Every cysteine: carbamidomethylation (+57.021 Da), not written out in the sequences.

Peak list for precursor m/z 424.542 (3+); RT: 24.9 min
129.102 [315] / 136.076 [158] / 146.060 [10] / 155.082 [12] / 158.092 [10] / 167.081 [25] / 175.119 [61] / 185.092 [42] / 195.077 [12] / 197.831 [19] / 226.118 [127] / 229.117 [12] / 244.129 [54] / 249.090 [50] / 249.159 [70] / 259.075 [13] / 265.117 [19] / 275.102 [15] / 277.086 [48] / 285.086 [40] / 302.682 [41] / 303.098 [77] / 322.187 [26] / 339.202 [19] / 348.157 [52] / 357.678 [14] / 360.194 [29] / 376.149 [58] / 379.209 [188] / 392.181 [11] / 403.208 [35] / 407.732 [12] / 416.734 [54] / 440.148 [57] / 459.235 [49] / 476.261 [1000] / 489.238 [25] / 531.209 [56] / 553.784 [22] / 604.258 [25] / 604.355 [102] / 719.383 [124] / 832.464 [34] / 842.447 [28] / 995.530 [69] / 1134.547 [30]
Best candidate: M[Oxidation]EYLDKPGFR (firm, 99%)
Modified residues: oxidation on M1
Elemental formula: C57H86N14O17S
Explained intensity: 71%
Backbone bonds with an ion: 8 of 9
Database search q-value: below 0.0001
From protein: Nucleosome assembly protein (SMACR_04506, A0A8S9A309)
Taxon: Sordaria macrospora
Precursor neutral mass: 1270.604 Da
Stretches of unproven order: M1-E2
Ions assigned: 476.261 (y4) | 379.209 (y3) | 136.076 (immonium Y) | 719.383 (y6) | 604.355 (y5) | 995.530 (y8) | 175.119 (y1) | 376.149 (b3-64) | 440.148 (b3) | 416.734 (y7^2) | 244.129 (int. DK) | 249.090 (a2) | 459.235 (y4-17) | 277.086 (b2) | 302.682 (y5^2) | 403.208 (parent-64^3) | 832.464 (y7) | 360.194 (y6^2) | 322.187 (y2) | 604.258 (b5-64) | 489.238 (b4-64) | 553.784 (y9-18^2) | 259.075 (b2-18) | 155.082 (int. PG) | 229.117 (int. LD) | 407.732 (y7-18^2) | 392.181 (int. YLD) | 158.092 (y1-17)

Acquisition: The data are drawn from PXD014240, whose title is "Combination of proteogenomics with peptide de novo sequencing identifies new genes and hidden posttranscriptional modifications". The sample comes from Sordaria macrospora. The proteins were cleaved with trypsin.